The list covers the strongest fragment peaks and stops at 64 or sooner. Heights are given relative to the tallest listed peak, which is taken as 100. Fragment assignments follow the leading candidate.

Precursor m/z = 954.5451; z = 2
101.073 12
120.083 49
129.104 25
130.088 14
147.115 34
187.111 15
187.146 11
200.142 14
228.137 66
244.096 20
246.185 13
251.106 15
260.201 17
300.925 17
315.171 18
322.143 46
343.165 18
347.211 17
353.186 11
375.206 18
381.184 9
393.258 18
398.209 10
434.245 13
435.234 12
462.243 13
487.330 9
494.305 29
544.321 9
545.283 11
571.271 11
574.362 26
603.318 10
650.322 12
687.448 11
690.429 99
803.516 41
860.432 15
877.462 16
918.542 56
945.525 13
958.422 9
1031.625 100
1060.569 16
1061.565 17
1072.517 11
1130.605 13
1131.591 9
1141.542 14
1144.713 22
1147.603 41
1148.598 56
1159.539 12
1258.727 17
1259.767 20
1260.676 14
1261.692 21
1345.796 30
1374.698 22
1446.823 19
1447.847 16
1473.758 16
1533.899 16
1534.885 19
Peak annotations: [(1031.625, "y9+"), (690.429, "y6+"), (228.137, "b3+"), (918.542, "y8+"), (120.083, "immonium F"), (803.516, "y7+"), (147.115, "y1+"), (1345.796, "y12+"), (494.305, "y4+"), (129.104, "y1-H2O+"), (1144.713, "y10+"), (1446.823, "y13+"), (393.258, "y3+"), (375.206, "b4+"), (315.171, "int(SNI)"), (347.211, "a4+"), (877.462, "b9+"), (860.432, "b9-NH3+"), (200.142, "a3+"), (130.088, "y1-NH3+"), (246.185, "y2+"), (945.525, "precursor-H2O++"), (462.243, "b5+"), (434.245, "a5+"), (650.322, "b7+"), (545.283, "b6-H2O+"), (544.321, "int(PVTFV)")]
Putative peptide: GGIFSTSNIIDLPVTFVK
Confidence: confident, 99%
Modifications: none; Molecular formula: C89H142N20O26; Precursor mass error: +18.5 ppm; Intensity explained: 55%; Source protein: Uncharacterized protein (CKN69_04180, A0A7Z8G6F3); Residues: 243-260

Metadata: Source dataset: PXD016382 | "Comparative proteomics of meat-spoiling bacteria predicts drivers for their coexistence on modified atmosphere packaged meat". Conditions of this sample: material: bacterial cells; medium: meat simulation medium; time: exponential growth phase. Enzyme used for proteolysis: trypsin. Fragment spectra were generated by HCD and measured on Q Exactive HF-X.